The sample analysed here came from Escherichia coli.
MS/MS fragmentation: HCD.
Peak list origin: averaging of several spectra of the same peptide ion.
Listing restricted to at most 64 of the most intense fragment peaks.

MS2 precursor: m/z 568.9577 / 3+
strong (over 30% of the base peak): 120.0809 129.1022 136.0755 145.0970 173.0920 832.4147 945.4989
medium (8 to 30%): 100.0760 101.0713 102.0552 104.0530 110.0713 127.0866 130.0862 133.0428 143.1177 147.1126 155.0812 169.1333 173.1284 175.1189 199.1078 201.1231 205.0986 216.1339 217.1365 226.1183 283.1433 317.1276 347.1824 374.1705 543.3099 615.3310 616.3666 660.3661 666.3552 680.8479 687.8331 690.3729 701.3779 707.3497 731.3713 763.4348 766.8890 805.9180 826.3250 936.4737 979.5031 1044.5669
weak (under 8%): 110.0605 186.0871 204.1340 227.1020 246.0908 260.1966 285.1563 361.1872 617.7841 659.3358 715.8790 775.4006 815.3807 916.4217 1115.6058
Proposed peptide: ATATMNAVLGDEDRLK [99%]
Mods: none
Formula: C70H121N21O26S
Order not shown by the fragments: A1-T2, E12-R14
Assigned peaks:
* 147.1126 = y1 +K
* 260.1966 = y2 +L
* 660.3661 = y5 +EDR
* 775.4006 = y6 +D
* 832.4147 = y7 +G
* 945.4989 = y8 +L
* 1044.5669 = y9 +V
* 1115.6058 = y10 +A
* 615.3310 = y11^2 +N
* 680.8479 = y12^2 +M
* 731.3713 = y13^2 +T
* 766.8890 = y14^2 +A
* 173.0920 = b2 +AT
* 129.1022 = y1-H2O
* 130.0862 = y1-NH3
* 815.3807 = y7-NH3
* 155.0812 = b2-H2O
* 226.1183 = b3-H2O
* 145.0970 = a2
* 216.1339 = a3
* 285.1563 = int. NAV
* 317.1276 = int. MNA
* 102.0552 = Imm-E
* 104.0530 = Imm-M